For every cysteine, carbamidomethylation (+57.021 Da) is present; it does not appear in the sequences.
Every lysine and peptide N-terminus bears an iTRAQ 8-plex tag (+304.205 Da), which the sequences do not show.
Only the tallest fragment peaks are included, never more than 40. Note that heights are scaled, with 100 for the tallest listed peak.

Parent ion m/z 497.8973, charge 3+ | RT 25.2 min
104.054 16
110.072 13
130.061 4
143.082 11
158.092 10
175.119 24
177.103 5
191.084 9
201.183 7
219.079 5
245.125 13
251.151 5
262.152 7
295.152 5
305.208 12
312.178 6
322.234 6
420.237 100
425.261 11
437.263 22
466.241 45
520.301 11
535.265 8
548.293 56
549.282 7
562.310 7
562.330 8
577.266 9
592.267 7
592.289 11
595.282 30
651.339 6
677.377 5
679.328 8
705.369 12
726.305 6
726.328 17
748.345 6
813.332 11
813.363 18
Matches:
  DQMSMEGFSR	99%
Mods: only the fixed ones
Calculated mass: 1490.6801 Da
Mass error: -6.7 ppm
Backbone bonds with an ion: 8 of 9
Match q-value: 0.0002
Organism: Felis catus
Neutral mass: 1490.670 Da
Peak annotations: y1 (175.119) | y2 (262.152) | y4 (466.241) | y5 (595.282) | y6 (726.328) | y7 (813.363) | b1 (420.237) | b2 (548.293) | b3 (679.328) | y1-17 (158.092) | y2-17 (245.125) | y5-18 (577.266) | b4-18 (748.345) | a2 (520.301) | a3 (651.339) | internal MS-28 (191.084) | internal MS (219.079) | imm. M (104.054)

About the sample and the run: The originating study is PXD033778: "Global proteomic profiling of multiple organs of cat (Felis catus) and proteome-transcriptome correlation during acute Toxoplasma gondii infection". The sample was obtained from Felis catus. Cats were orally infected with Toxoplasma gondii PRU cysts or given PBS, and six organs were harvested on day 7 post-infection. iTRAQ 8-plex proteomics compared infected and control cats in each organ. Conditions of this sample: time: 7 days post-infection. The protease here was trypsin. The measurements were made on TripleTOF 5600.